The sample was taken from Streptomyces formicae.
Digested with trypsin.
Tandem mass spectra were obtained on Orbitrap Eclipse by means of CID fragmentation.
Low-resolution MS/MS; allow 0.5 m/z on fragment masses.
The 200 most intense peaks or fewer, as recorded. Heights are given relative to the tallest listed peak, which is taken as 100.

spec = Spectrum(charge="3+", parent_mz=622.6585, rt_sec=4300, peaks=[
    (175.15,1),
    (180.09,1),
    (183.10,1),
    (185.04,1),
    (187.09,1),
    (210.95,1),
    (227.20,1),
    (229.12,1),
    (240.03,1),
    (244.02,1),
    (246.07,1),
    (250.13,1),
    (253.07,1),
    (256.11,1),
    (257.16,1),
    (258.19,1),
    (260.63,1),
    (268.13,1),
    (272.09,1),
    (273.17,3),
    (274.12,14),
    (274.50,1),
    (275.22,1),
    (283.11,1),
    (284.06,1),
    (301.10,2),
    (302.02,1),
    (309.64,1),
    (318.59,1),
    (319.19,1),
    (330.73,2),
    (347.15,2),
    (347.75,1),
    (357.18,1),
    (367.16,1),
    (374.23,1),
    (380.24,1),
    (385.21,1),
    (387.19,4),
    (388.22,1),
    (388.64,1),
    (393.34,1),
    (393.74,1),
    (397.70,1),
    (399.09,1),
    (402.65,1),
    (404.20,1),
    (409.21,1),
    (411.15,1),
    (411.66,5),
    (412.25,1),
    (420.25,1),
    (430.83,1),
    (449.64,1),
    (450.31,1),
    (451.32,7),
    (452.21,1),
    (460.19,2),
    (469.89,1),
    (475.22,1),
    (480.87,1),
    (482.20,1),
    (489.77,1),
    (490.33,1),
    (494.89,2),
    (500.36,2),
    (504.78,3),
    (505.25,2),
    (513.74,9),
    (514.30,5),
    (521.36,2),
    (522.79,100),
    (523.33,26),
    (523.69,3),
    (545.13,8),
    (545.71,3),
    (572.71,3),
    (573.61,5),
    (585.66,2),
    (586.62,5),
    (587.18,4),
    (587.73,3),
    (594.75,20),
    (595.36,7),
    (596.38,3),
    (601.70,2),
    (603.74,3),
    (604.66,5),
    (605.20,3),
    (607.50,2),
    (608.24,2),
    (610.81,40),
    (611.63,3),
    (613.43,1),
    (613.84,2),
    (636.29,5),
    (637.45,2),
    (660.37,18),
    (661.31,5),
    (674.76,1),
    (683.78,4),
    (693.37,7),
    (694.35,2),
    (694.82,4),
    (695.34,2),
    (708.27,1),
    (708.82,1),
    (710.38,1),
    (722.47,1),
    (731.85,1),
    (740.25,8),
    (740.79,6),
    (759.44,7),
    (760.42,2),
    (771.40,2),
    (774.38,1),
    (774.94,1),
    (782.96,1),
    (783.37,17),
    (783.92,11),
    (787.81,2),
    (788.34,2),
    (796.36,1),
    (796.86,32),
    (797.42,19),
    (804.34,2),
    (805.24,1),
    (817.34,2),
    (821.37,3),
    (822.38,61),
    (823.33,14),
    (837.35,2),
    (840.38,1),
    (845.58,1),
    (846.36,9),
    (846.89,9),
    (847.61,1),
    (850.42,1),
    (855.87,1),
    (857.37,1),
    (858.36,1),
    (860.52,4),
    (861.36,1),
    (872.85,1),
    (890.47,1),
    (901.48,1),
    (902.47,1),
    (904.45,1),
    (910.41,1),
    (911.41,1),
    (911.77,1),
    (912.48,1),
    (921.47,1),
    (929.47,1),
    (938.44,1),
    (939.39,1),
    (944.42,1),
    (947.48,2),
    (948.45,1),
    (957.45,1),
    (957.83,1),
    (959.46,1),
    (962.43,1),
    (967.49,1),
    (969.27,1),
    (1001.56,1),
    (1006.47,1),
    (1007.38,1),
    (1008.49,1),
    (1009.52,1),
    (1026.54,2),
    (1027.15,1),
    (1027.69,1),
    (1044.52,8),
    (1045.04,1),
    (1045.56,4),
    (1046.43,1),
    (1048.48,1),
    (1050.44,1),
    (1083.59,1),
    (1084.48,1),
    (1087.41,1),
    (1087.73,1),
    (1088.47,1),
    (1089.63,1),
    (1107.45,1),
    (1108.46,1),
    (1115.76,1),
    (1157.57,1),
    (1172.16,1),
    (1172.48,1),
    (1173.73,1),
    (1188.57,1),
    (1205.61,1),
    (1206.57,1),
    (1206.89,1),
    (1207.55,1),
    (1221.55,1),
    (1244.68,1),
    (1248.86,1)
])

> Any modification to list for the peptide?
Yep: a TMTpro tag on the N-terminus and carbamidomethylation on C10.

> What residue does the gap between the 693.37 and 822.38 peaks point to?
Observed difference: 129.01. Matching residue: glutamate (E). Residue mass: 129.04.

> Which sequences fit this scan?
[TMTpro]-DTDGEPSTVC[Carbamidomethyl]LLVR
Probability: 99%

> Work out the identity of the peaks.
- y2, 274.12
- y3, 387.19
- y4, 500.36
- y5, 660.37
- y6, 759.44
- y7, 860.52
- y8, 947.48
- y9, 1044.52
- y9++, 522.79
- b3, 636.29
- b4, 693.37
- b5, 822.38
- b9++, 603.74
- b10++, 683.78
- b11++, 740.25
- b12++, 796.86
- b13++, 846.89
- y9-H2O, 1026.54
- y9-H2O++, 513.74
- b5-H2O, 804.34
- b8-H2O++, 545.13
- b9-H2O++, 594.75
- y3 iso1, 388.22
- b3 iso1, 637.45
- y5 iso1, 661.31
- b4 iso1, 694.35
- y6 iso1, 760.42
- b5-H2O iso1, 805.24
- b5 iso1, 823.33
- y7 iso1, 861.36
- y8 iso1, 948.45